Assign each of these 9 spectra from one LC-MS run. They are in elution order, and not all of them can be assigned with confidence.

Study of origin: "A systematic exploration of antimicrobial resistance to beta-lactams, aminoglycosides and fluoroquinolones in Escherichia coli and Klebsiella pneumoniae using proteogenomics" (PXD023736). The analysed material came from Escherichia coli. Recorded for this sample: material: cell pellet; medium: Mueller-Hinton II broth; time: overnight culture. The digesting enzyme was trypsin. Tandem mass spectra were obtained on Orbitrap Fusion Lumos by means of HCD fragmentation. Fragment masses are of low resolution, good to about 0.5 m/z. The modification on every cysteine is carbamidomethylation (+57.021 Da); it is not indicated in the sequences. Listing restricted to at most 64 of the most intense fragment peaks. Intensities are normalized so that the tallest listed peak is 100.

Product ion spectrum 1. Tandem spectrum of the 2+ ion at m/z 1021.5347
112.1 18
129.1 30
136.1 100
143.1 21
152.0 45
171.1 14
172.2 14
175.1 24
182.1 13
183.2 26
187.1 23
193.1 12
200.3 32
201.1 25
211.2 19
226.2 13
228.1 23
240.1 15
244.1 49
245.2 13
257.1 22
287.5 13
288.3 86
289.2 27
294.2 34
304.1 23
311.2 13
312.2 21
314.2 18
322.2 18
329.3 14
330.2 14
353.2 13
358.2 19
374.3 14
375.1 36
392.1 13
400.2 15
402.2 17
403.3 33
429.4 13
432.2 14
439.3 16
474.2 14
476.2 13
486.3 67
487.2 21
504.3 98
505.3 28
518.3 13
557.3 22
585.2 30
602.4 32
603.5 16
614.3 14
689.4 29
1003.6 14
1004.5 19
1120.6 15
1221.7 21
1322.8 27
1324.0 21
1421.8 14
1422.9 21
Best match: QAGYTVVTTSSEQGKPLFK at M+1, confident, 99%
Peaks accounted for:
129.1  y1-H2O
136.1  immonium Y
182.1  b2-H2O
183.2  b2-NH3
200.3  b2
240.1  b3-NH3
257.1  b3
294.2  y2
392.1  a4
402.2  b4-H2O
403.3  b4-NH3
486.3  y4-H2O
487.2  y4-H2O isotope
504.3  y4
505.3  y4 isotope
602.4  b6-H2O or y11-H2O++
689.4  y6
1120.6  y10
1221.7  y11
1322.8  y12
1421.8  y13

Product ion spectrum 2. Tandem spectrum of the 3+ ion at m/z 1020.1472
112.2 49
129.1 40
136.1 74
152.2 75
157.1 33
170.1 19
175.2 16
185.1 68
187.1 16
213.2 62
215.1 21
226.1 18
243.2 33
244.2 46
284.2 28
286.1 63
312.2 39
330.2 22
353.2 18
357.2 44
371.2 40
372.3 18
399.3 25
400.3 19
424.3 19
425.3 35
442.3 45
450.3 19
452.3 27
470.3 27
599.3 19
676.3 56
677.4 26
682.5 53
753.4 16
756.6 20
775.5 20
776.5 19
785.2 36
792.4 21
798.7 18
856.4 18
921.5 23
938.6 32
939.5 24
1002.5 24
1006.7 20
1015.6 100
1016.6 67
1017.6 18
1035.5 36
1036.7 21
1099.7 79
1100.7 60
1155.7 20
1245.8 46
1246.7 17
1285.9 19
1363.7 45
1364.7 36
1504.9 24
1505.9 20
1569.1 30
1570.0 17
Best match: LVIENYQGEGEMVTMPNHPNKPEMGSR at M+1, leaning, 80%
Peaks accounted for:
136.1  immonium Y
175.2  y1
185.1  a2
213.2  b2
244.2  y2-H2O
450.3  y4
676.3  y6
677.4  y6 isotope
682.5  y12++ or b12++
798.7  y14++
1006.7  y18++
1015.6  y9
1016.6  y9 isotope
1099.7  y20++
1363.7  y12
1364.7  y12 isotope

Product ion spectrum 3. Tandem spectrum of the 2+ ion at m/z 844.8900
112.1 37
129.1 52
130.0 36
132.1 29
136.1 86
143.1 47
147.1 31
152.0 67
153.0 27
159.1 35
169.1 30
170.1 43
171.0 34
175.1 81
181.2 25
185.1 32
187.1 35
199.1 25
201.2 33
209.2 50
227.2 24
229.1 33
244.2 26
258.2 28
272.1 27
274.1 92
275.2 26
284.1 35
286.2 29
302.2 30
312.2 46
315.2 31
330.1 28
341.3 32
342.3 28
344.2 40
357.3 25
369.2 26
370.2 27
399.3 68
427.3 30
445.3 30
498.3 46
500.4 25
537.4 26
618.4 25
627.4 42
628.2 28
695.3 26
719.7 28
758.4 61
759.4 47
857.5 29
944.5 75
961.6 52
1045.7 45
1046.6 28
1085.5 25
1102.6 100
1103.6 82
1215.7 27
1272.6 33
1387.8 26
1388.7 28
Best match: DWN(+0.98)GLGTSVMEVSHR, tentative, 40%
Peaks accounted for:
159.1  immonium W
175.1  y1
274.1  a2
284.1  b2-H2O
302.2  b2
312.2  y2
399.3  y3
498.3  y4
627.4  y5
758.4  y6
857.5  y7
944.5  y8
1045.7  y9
1046.6  y9 isotope
1085.5  y10-NH3
1102.6  y10
1103.6  y10 isotope
1215.7  y11
1272.6  y12
1387.8  y13
1388.7  y13 isotope

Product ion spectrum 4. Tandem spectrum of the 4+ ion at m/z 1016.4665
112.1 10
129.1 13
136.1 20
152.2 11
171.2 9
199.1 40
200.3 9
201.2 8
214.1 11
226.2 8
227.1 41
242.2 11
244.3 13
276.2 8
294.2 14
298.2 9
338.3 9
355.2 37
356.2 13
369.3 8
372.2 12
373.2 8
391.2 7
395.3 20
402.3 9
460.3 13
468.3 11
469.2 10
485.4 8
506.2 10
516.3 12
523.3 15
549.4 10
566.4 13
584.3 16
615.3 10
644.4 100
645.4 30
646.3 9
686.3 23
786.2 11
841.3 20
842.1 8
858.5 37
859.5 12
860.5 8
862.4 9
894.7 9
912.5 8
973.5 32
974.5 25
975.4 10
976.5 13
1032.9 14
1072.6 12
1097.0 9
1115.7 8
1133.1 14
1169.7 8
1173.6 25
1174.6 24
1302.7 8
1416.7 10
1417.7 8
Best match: TPEGQAPEEIIM(+15.99)DQHEEIEAVEPEASAEQVDPRDEK at M+1, tentative, 60% / TPEGQAPEEIIM(+15.99)DQ(+0.98)HEEIEAVEPEASAEQVDPRDEK, doubtful, 10% / TPEGQAPEEIIM(+15.99)DQHEEIEAVEPEASAEQVDPR(+0.98)DEK, doubtful, 10%
Peaks accounted for under the best match:
129.1  y1-H2O
171.2  a2
199.1  b2
276.2  y2
391.2  y3
566.4  b6-H2O
584.3  b6
644.4  y5
645.4  y5 isotope
786.2  y14++
858.5  y7
859.5  y7 isotope
1032.9  b18++
1097.0  b19++
1115.7  y9
1169.7  y10-NH3

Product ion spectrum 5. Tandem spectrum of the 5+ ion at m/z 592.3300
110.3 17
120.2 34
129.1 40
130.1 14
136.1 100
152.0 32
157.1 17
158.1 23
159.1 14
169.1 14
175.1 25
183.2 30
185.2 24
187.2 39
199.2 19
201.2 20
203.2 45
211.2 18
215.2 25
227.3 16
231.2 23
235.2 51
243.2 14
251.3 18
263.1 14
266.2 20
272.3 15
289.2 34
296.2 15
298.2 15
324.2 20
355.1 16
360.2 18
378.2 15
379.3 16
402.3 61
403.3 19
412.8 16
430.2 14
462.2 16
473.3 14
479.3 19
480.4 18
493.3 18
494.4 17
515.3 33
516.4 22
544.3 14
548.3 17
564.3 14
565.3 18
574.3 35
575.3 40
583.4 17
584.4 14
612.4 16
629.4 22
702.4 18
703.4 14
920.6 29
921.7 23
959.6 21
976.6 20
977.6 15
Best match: MVELLHEWKIPLLIHQPSYNLLNR at M+1, leaning, 80% / MVELLHEWKIPLLIHQ(+0.98)PSYNLLNR, doubtful, 5%
The 1 Da shift has two readings: isotope or deamidation.
Peaks accounted for under the best match:
136.1  immonium Y
157.1  y1-H2O
158.1  y1-NH3
159.1  immonium W
175.1  y1
203.2  a2
231.2  b2
289.2  y2
360.2  b3
402.3  y3
403.3  y3 isotope
473.3  b4
515.3  y4
629.4  y5
976.6  y8
977.6  y8 isotope

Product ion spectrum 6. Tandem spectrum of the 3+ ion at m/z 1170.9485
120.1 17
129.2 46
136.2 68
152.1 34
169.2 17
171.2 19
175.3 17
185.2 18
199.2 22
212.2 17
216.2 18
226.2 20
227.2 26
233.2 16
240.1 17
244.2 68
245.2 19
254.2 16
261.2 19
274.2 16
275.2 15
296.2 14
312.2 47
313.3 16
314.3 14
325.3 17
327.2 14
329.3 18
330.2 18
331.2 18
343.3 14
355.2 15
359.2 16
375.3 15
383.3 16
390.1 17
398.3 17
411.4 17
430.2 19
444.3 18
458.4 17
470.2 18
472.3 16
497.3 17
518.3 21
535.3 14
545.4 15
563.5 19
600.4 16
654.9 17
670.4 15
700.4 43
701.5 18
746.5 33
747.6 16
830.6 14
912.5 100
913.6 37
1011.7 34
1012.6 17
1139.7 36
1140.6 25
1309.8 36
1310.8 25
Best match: ICGVCTGVHALASVYAIEDAIGIKVPDNANIIR at M+1, fairly confident, 90%
Peaks accounted for:
136.2  immonium Y
175.3  y1
274.2  b2
383.3  y3-H2O
430.2  b4
700.4  y6
701.5  y6 isotope
830.6  b16++
912.5  y8
913.6  y8 isotope
1011.7  y9
1012.6  y9 isotope
1139.7  y10
1140.6  y10 isotope
1309.8  y12
1310.8  y12 isotope

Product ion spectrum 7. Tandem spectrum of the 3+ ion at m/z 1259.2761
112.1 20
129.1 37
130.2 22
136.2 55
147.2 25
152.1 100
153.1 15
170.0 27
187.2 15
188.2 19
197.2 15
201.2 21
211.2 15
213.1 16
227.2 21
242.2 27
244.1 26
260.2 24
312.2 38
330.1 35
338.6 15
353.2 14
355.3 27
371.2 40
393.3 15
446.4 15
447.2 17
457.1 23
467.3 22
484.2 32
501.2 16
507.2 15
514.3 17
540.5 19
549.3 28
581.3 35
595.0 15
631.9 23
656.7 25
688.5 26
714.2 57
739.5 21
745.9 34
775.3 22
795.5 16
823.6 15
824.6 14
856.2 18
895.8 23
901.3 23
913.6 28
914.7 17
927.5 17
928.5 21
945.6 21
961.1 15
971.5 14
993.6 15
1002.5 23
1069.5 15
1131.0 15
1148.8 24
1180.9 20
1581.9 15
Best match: M(+15.99)FNRPNRNDVDDGVQDIQNDVNQLADSLESVLK at M+1, leaning, 65% / M(+15.99)FNRPNRNDVDDGVQ(+0.98)DIQNDVNQLADSLESVLK, doubtful, 10%
Peaks accounted for under the best match:
129.1  y1-H2O
147.2  y1
242.2  y2-H2O
260.2  y2
446.4  y4
581.3  b9++
688.5  y6
745.9  b12++
775.3  y7
901.3  b23+++
945.6  b16++
1180.9  b20++

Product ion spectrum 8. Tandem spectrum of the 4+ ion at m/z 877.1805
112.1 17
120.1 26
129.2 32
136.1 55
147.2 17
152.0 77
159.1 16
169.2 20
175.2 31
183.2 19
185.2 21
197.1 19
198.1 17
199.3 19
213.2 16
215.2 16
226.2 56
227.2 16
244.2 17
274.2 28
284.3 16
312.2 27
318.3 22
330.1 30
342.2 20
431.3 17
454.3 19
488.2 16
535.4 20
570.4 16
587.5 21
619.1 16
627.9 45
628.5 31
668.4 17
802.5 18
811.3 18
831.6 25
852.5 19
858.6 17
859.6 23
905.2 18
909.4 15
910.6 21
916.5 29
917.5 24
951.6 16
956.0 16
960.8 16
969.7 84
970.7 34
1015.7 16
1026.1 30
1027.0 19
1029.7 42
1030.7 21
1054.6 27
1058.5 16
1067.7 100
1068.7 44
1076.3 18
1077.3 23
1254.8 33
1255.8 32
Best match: MGELMAESHASMRDDFEITVPQIDTLVEIVK at M+1, doubtful, 35%
Peaks accounted for:
120.1  immonium F
129.2  y1-H2O
147.2  y1
318.3  b3
342.2  y3-NH3
431.3  b4
488.2  y4
587.5  y5
627.9  y11++
831.6  b15++
905.2  b16++
916.5  y8
969.7  b17++
1026.1  b18++
1029.7  y9
1030.7  y9 isotope
1067.7  b19-H2O++
1254.8  y11
1255.8  y11 isotope

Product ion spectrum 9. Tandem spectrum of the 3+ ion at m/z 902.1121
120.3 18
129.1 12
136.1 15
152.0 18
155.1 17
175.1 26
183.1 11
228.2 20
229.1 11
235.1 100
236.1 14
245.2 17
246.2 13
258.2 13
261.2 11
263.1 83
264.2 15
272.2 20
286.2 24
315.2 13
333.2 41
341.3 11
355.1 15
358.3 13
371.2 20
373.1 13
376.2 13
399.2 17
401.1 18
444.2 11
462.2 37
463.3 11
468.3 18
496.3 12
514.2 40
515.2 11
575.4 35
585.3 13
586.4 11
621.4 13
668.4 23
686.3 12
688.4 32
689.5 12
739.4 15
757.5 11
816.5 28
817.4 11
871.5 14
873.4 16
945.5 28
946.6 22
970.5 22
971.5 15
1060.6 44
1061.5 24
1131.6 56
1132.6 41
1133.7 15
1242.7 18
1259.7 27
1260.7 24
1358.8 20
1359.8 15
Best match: DFLPGMLDATAGGVVQADEQLLESAR at M+1, tentative, 60% / DFLPGMLDATAGGVVQ(+0.98)ADEQLLESAR, doubtful, 20%
The 1 Da shift has two readings: isotope or deamidation.
Peaks accounted for under the best match:
120.3  immonium F
175.1  y1
228.2  y2-H2O
235.1  a2
245.2  b2-H2O
246.2  y2
263.1  b2
315.2  y3-H2O
333.2  y3
358.3  b3-H2O
376.2  b3
444.2  y4-H2O
462.2  y4
463.3  y4 isotope
575.4  y5
688.4  y6
689.5  y6 isotope
816.5  y7
817.4  y7 isotope
945.5  y8
1060.6  y9
1131.6  y10
1242.7  y11-NH3
1259.7  y11
1260.7  y11 isotope
1358.8  y12
1359.8  y12 isotope